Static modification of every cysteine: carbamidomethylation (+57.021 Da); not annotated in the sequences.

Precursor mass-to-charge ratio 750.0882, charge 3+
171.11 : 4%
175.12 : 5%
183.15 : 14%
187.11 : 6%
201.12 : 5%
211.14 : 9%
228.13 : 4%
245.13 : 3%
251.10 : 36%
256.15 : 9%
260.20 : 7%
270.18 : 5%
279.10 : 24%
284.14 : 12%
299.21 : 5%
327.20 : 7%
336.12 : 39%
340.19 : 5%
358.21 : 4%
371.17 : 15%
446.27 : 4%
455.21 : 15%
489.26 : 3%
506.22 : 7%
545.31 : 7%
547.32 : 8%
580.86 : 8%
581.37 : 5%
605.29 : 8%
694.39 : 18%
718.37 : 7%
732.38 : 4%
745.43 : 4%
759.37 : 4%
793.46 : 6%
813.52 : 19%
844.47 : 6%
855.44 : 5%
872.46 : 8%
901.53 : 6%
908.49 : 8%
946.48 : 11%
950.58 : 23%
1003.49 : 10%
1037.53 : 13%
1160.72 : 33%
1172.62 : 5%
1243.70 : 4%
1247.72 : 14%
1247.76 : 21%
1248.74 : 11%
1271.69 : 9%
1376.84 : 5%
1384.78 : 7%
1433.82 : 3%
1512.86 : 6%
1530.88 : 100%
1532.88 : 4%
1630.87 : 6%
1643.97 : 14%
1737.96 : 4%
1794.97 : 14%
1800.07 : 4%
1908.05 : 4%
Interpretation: DYGLGVIPWSPLHGGLLGGVLK
Confidence in the match: high, 99%
Precursor error: +0.5 ppm; Intensity explained: 62%; Bond coverage: 12 of 21; Organism: Streptomyces rimosus; Order not fixed by the main ion series: D1-Y2, P11-L12, G14-V20, L21-K22
Fragment annotation: internal GL 171.11 | internal IP-CO 183.15 | internal IP 211.14 | internal GLG 228.13 | a2 251.10 | internal PW-CO 256.15 | y2 260.20 | internal LGV 270.18 | b2 279.10 | internal PW 284.14 | internal GLGV 327.20 | b3 336.12 | internal PWS 371.17 | b5 506.22 | y12 2+ 580.86 | b6 605.29 | internal PWSPLH 718.37 | y9 813.52 | y10 950.58 | y12 1160.72 | y13 1247.76 | y14 1433.82 | y15-H2O 1512.86 | y15 1530.88 | y16 1643.97 | y18 1800.07

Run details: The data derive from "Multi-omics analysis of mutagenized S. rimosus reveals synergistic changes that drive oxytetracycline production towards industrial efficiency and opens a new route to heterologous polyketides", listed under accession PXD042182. Sample from Streptomyces rimosus subsp. rimosus. Experimental condition: material: cells. Proteins were proteolysed with trypsin. Acquired on Q Exactive HF. Fragment m/z values are singly charged equivalents where a charge could be assigned, and as recorded otherwise.